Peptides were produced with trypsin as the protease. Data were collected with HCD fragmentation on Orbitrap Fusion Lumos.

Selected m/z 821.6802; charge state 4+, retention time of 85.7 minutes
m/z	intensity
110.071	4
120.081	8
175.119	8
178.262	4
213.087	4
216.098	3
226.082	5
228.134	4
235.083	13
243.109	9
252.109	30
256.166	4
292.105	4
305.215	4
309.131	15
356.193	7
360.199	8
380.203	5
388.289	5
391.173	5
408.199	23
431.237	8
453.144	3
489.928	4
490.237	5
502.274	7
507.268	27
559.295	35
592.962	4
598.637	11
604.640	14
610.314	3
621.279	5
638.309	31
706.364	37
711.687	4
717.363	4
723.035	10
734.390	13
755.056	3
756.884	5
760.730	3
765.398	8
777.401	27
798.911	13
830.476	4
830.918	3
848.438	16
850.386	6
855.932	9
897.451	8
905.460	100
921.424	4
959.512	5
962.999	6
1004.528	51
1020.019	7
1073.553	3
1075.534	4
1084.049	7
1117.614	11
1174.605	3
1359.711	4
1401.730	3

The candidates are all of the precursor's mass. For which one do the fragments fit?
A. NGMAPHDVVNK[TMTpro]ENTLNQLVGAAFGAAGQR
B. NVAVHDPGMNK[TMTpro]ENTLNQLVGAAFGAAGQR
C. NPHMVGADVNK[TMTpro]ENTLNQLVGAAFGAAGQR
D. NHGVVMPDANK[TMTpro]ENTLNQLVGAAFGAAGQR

The answer is NHGVVMPDANK[TMTpro]ENTLNQLVGAAFGAAGQR, option D.

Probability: 99%
Annotation:
175.119,y1
360.199,y3
431.237,y4
502.274,y5
559.295,y6
706.364,y7
777.401,y8
848.438,y9
905.460,y10
1004.528,y11
1117.614,y12
1359.711,y14
959.512,y25+++
252.109,b2
309.131,b3
408.199,b4
507.268,b5
638.309,b6
850.386,b8
921.424,b9
734.390,b11++
489.928,b11+++
798.911,b12++
855.932,b13++
604.640,b14+++
962.999,b15++
1020.019,b16++
1084.049,b17++
723.035,b17+++
760.730,b18+++
235.083,b2-NH3
292.105,b3-NH3
391.173,b4-NH3
490.237,b5-NH3
621.279,b6-NH3
897.451,b14-H2O++
1075.534,b17-NH3++
380.203,a4
610.314,a6
213.087,internal PD
216.098,internal NT
228.134,internal LN
243.109,internal NQ
256.166,internal GVV
356.193,internal LNQ
110.071,immonium H
120.081,immonium F
305.215,intact tag